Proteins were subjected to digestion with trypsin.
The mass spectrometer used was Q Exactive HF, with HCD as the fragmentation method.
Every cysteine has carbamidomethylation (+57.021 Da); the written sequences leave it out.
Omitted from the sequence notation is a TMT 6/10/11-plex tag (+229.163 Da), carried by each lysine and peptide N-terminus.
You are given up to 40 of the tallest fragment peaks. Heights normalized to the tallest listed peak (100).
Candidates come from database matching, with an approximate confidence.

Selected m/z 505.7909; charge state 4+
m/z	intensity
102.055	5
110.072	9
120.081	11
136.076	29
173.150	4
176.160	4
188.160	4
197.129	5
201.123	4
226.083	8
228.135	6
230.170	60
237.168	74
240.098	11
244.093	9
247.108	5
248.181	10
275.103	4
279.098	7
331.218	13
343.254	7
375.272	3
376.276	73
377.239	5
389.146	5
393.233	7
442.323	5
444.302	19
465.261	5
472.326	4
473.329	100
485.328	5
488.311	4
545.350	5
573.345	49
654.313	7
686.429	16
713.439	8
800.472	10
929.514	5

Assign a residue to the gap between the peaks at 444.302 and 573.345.
The gap comes to 129.043. The residue that fits is glutamate (E), residue mass 129.043.

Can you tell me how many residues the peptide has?
It contains 13 residues.

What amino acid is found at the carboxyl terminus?
Residue: lysine (K).

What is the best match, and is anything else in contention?
TLELNEQYDLVPK (prob. 99%)

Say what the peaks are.
mz,ion
102.055,imm. E
136.076,imm. Y
197.129,int. VP
226.083,int. NE-H2O
228.135,int. LN
230.170,whole tag
237.168,y2++
244.093,int. NE
279.098,int. YD
331.218,b1
376.276,y1
444.302,b2
473.329,y2
545.350,a3
573.345,b3
686.429,b4
800.472,b5
929.514,b6

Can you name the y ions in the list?
y1 and y2.

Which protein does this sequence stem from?
Uncharacterized protein (EMIHUDRAFT_458081, R1CKY8), residues 106 to 118.

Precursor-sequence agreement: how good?
Calc. m/z 505.7896, error +2.5 ppm.

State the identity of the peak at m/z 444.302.
m/z 444.302 is labelled b2, which refers to the first 2 residues (TL), charge 1+.